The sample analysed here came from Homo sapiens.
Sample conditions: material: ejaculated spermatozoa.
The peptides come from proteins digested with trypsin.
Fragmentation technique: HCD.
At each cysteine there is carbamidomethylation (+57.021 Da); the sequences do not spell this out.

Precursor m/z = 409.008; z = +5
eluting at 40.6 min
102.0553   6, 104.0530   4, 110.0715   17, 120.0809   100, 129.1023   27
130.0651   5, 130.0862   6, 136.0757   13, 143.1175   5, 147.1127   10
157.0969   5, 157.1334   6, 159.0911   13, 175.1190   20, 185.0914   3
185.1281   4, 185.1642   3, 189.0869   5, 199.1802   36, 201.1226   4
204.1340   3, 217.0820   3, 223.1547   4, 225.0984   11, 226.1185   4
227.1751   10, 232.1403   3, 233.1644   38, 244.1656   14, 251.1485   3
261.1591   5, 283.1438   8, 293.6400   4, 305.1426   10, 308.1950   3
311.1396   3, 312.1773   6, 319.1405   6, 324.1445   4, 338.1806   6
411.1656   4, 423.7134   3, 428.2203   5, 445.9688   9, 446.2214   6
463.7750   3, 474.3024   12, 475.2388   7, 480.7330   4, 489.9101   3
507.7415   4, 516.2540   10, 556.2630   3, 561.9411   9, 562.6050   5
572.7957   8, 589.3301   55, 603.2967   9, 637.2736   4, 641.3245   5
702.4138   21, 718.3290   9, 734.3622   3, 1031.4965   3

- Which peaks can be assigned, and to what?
  - 102.0553: imm(E)
- 110.0715: imm(H)
- 120.0809: imm(F)
- 136.0757: imm(Y)
- 157.0969: internal-PS-CO
- 157.1334: internal-IA-CO
- 159.0911: imm(W)
- 175.1190: y1
- 185.0914: internal-PS
- 185.1281: internal-IA
- 189.0869: internal-SE-CO
- 217.0820: internal-SE
- 223.1547: internal-HI-CO
- 233.1644: a2
- 251.1485: internal-HI
- 261.1591: b2
- 293.6400: y4-NH3 2+
- 312.1773: y2
- 324.1445: internal-WH
- 423.7134: y6 2+
- 475.2388: y3
- 480.7330: y7 2+
- 489.9101: y11 3+
- 507.7415: y8-NH3 2+
- 516.2540: y8 2+
- 561.9411: y13 3+
- 572.7957: y9 2+
- 603.2967: y4
- 637.2736: internal-PSEWH
- 641.3245: y10 2+
- 718.3290: y5
- 734.3622: y11 2+
- 1031.4965: y8

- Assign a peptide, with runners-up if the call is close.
  FLPSEWHIANKN[Deamidated]QYHR [probable, 95%]

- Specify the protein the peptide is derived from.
  Tektin-1 (TEKT1, Q969V4), residues 11 to 26.

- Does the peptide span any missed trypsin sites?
  Yes; the enzyme missed 1, after K11.